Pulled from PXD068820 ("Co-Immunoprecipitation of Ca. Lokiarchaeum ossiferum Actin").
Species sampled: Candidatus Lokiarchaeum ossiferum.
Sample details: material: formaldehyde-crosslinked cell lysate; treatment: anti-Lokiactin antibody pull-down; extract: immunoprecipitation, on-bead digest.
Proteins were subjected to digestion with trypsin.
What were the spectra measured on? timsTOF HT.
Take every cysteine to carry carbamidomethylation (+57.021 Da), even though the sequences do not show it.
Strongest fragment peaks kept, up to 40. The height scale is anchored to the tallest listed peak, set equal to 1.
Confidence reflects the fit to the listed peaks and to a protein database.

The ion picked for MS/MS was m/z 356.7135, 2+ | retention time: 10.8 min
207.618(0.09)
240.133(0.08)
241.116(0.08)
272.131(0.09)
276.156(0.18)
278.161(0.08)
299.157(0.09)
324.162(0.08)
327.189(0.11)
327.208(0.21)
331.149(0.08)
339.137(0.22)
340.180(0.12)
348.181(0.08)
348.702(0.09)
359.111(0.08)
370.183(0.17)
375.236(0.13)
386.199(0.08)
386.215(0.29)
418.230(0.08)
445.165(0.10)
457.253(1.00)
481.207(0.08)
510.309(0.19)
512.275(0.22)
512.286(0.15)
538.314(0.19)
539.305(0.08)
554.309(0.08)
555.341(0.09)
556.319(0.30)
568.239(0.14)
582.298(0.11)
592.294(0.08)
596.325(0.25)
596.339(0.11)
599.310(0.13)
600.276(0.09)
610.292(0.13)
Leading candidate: VRAPGGR, high, 90%
Modified residues: none; Elemental formula: C29H53N13O8; Theoretical neutral mass: 711.4140 Da; Precursor mass error: -2.2 ppm; Intensity explained: 34%; Backbone bonds with an ion: 3 of 6; From protein: Small ribosomal subunit protein uS11 (rps11, A0ABY6HZG0); Location: 82-88; Order not fixed by the main ion series: V1-R2, P4-G6
Peak annotations:
272.131  y3-NH3
327.208  b3
386.215  y4
457.253  y5
538.314  b6
596.325  y6-NH3